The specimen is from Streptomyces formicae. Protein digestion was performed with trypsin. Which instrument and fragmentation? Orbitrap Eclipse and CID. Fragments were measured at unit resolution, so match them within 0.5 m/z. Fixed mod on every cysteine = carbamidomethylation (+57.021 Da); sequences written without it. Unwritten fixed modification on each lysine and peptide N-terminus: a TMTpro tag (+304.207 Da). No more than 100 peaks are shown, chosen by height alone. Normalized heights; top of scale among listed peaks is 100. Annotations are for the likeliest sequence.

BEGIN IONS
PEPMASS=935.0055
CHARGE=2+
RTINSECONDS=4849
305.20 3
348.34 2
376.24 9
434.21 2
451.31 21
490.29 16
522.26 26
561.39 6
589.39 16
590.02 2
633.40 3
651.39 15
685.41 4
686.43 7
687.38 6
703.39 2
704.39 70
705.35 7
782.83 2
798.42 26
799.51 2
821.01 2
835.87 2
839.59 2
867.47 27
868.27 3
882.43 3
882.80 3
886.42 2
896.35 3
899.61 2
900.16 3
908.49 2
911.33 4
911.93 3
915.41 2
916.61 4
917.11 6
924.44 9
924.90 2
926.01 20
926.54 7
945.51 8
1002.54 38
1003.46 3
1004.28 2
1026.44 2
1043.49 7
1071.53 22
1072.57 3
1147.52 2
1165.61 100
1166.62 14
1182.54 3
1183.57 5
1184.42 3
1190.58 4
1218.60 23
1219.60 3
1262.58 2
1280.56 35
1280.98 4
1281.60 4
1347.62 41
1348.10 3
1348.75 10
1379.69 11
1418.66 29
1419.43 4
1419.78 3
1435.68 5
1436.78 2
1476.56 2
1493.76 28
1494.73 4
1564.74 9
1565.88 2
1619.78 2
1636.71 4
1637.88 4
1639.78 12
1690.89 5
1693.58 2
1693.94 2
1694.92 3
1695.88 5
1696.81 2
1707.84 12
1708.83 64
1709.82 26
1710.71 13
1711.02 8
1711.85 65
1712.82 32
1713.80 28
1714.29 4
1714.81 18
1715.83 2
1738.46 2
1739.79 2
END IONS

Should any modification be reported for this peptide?
No, there is none to report.

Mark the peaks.
1165.61  y7
704.39  b4
1347.62  b9
1002.54  y6
1280.56  y8
1418.66  b10
1493.76  y10
867.47  b5
522.26  y2
798.42  y4
1218.60  b8
1071.53  b7
451.31  y1
926.01  precursor-H2O 2+
589.39  b3
490.29  b2
651.39  y3
1166.62  y7 isotope
1379.69  y9
376.24  b1
924.44  b6
945.51  y5
686.43  b4-H2O
1043.49  a7
705.35  b4 isotope
561.39  a3
1494.73  y10 isotope
1190.58  a8
1072.57  b7 isotope
1003.46  y6 isotope
633.40  y3-H2O
1219.60  b8 isotope
348.34  a1
1262.58  y8-H2O
799.51  y4 isotope

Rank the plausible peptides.
ANVDYGFFEAK (prob. 99%)

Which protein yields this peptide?
Small ribosomal subunit protein uS3 (rpsC, A0A291QDP0), residues 179 to 189.

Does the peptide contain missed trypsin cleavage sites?
None were missed.

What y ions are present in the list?
y1, y2, y3, y4, y5, y6, y7, y8, y9 and y10.

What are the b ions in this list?
b1, b2, b3, b4, b5, b6, b7, b8, b9 and b10.